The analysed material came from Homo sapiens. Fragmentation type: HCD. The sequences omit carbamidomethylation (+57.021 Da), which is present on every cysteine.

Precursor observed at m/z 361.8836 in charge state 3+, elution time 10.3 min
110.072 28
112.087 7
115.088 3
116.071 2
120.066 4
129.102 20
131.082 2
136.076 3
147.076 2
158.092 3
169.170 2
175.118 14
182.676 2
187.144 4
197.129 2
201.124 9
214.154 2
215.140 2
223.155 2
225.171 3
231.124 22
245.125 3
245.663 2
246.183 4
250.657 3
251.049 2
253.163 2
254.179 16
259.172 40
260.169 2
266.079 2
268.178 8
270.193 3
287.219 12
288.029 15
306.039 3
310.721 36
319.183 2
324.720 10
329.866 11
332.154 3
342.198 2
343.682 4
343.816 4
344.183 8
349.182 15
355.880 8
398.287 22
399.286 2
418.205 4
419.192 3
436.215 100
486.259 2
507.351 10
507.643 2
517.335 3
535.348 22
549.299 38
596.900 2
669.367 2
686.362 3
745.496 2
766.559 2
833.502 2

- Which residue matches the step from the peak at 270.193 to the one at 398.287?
  A gap of 128.094 fits lysine (K), residue mass 128.095.

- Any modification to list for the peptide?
  No, none.

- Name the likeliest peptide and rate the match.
  - RLKHISSSR (99%)

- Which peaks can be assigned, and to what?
  m/z 175.118: y1+
m/z 349.182: y3+
m/z 436.215: y4+
m/z 549.299: y5+
m/z 686.362: y6+
m/z 343.682: y6++
m/z 270.193: b2+
m/z 398.287: b3+
m/z 535.348: b4+
m/z 268.178: b4++
m/z 324.720: b5++
m/z 158.092: y1-NH3+
m/z 245.125: y2-NH3+
m/z 332.154: y3-NH3+
m/z 418.205: y4-H2O+
m/z 419.192: y4-NH3+
m/z 253.163: b2-NH3+
m/z 517.335: b4-H2O+
m/z 259.172: b4-H2O++
m/z 507.351: a4+
m/z 355.880: precursor-H2O+++
m/z 201.124: int. IS
m/z 110.072: immonium H
m/z 112.087: immonium R-NH3

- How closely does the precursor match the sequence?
  Using the theoretical m/z of 361.8842, one obtains an error of -1.8 ppm.